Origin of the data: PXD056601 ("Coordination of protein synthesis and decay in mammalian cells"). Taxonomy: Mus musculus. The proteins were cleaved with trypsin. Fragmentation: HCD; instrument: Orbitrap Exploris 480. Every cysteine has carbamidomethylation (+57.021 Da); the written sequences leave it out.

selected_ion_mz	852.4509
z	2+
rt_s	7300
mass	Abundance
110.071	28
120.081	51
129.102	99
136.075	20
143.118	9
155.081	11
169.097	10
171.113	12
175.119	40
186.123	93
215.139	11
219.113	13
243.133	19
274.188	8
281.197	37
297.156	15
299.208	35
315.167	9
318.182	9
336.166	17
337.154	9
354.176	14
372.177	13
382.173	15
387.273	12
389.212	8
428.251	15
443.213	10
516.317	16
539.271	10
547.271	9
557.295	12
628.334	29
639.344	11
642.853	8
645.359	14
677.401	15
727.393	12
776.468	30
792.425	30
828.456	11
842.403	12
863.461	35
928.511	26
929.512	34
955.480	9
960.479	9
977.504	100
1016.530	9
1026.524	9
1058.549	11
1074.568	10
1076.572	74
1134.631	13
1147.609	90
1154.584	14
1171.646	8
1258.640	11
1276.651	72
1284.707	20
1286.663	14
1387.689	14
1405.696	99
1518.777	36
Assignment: GKIEEAVNAFEELVR
Assignment confidence: 99%
Formula: C75H122N20O25; Calculated mass: 1702.8890 Da; Precursor error: -1.0 ppm; Matched intensity: 66%; From protein: Aspartyl/asparaginyl beta-hydroxylase (Asph, Q8BSY0); Protein positions: 338-352; Precursor neutral mass: 1702.887 Da; Order not fixed by the main ion series: G1-K2
Annotation: 977.504 (y8), 1405.696 (y12), 186.123 (b2), 1147.609 (y10), 1076.572 (y9), 1276.651 (y11), 120.081 (Imm-F), 175.119 (y1), 281.197 (b3-H2O), 1518.777 (y13), 299.208 (b3), 863.461 (y7), 792.425 (y6), 628.334 (b6), 243.133 (internal-IE), 516.317 (y4), 428.251 (b4), 1387.689 (y12-H2O), 645.359 (y5), 219.113 (internal-AF), 372.177 (internal-IEE), 171.113 (internal-AV), 727.393 (b7), 557.295 (b5), 387.273 (y3), 215.139 (internal-IE-CO), 1258.640 (y11-H2O), 443.213 (internal-IEEA), 169.097 (b2-NH3), 960.479 (y8-NH3), 143.118 (internal-AV-CO), 274.188 (y2)